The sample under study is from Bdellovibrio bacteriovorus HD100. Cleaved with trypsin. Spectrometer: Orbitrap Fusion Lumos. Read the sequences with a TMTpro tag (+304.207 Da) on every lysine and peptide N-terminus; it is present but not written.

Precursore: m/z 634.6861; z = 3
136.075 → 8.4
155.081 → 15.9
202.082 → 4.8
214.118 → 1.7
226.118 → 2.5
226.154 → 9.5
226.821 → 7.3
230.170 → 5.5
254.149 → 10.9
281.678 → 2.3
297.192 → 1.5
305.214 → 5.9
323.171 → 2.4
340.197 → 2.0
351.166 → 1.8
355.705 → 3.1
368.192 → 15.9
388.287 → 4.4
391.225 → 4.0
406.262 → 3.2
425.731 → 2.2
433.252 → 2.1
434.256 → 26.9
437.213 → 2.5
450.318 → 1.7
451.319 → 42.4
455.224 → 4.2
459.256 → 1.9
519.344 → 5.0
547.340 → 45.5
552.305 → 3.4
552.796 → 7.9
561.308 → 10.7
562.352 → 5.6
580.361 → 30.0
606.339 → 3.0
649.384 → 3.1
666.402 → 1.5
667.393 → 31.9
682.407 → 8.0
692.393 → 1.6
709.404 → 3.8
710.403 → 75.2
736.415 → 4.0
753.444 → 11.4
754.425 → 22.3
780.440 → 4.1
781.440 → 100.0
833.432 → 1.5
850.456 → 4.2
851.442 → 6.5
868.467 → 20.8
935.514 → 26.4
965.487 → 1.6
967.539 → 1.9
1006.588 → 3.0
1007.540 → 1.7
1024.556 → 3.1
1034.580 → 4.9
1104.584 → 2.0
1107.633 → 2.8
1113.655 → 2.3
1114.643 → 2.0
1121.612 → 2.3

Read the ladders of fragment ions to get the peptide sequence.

Given a precursor m/z of 634.6861 and a charge of 3+, the neutral mass equals 1901.036 Da.

Take water plus a proton (19.018) as the start and read the y series from the C-terminus:
y1 451.319: +432.301 = K(+304.21)
y2 580.361: +129.042 = E
y3 667.393: +87.032 = S
y4 754.425: +87.032 = S
y5 868.467: +114.042 = N
y6 967.539: +99.072 = V
y7 1024.556: +57.017 = G
y8 1121.612: +97.056 = P
Intact peptide (MH+) less the final y ion: 780.43 = an unread stretch

From a start of one proton (1.007), the b ions read from the N-terminal end:
b1 434.256: +433.249 = E with the terminal +304.21
b2 547.340: +113.084 = L/I
b3 710.403: +163.063 = Y
b4 781.440: +71.037 = A
b6 935.514: +154.074 = a gap that could be G + P
b7 1034.580: +99.066 = V

The peptide matched here is EIYAPGVNSSEK; its mass is calculated as 1901.039 Da. The mass differences alone cannot distinguish L from I.

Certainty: 99%
Marked peaks: 451.319 = y1 | 580.361 = y2 | 667.393 = y3 | 754.425 = y4 | 868.467 = y5 | 967.539 = y6 | 1024.556 = y7 | 1121.612 = y8 | 561.308 = y8²⁺ | 434.256 = b1 | 547.340 = b2 | 710.403 = b3 | 781.440 = b4 | 935.514 = b6 | 1034.580 = b7 | 562.352 = y2-H2O | 281.678 = y2-H2O²⁺ | 649.384 = y3-H2O | 736.415 = y4-H2O | 850.456 = y5-H2O | 851.442 = y5-NH3 | 425.731 = y5-H2O²⁺ | 1104.584 = y8-NH3 | 552.305 = y8-H2O²⁺ | 552.796 = y8-NH3²⁺ | 692.393 = b3-H2O | 406.262 = a1 | 519.344 = a2 | 682.407 = a3 | 753.444 = a4 | 1006.588 = a7 | 155.081 = internal PG | 202.082 = internal NS | 214.118 = internal VN | 226.118 = internal APG | 254.149 = internal PGV | 368.192 = internal PGVN | 455.224 = internal PGVNS | 136.075 = imm(Y) | 305.214 = tag ion